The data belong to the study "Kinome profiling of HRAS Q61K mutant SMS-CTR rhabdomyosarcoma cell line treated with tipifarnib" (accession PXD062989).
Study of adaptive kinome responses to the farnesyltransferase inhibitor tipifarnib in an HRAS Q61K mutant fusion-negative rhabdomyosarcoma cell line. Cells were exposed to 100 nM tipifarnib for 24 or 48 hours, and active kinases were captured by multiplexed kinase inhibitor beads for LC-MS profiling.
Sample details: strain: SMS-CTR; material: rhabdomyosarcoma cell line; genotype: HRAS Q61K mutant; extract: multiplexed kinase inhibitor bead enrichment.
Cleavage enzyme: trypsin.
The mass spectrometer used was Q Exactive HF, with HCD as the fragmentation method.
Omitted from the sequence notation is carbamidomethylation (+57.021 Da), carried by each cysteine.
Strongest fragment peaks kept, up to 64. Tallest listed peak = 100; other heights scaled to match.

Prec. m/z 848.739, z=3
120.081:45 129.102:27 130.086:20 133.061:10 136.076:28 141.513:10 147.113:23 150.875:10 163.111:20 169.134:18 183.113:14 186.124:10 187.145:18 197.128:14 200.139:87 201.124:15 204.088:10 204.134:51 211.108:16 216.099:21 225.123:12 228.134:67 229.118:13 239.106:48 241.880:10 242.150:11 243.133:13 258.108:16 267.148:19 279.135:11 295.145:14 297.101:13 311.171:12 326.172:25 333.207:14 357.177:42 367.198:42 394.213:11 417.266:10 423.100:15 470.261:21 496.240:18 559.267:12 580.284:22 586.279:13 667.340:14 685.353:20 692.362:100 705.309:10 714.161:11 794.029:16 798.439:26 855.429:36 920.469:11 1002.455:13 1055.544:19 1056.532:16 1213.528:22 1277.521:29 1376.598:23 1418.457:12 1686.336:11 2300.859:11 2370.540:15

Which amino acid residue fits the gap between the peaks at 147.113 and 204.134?
The gap amounts to 57.021; the matching residue is glycine (G) at residue mass 57.021.

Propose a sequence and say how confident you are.
NLELSQIQEIVDCM[+15.9949]YPVEYGK
Confidence in the match: 99%
Other contenders: none

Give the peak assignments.
692.362 = y6, 200.139 = a2, 228.134 = b2, 204.134 = y2, 357.177 = b3, 367.198 = y3, 855.429 = y7, 1277.521 = y10, 136.076 = Imm-Y, 129.102 = y1-H2O, 798.439 = b7, 326.172 = PVE internal, 1376.598 = y11, 147.113 = y1, 1213.528 = y10-CH4SO, 216.099 = SQ internal, 470.261 = b4, 685.353 = b6, 130.086 = y1-NH3, 1055.544 = b9, 496.240 = y4, 169.134 = PV-CO internal, 211.108 = b2-NH3, 258.108 = QE internal, 201.124 = LS internal, 423.100 = DCM[+15.9949] internal, 667.340 = b6-H2O, 197.128 = PV internal, 183.113 = LS-H2O internal, 229.118 = VE internal, 1002.455 = y8, 243.133 = LE internal, 225.123 = LE-H2O internal, 242.150 = QI internal, 186.124 = y2-H2O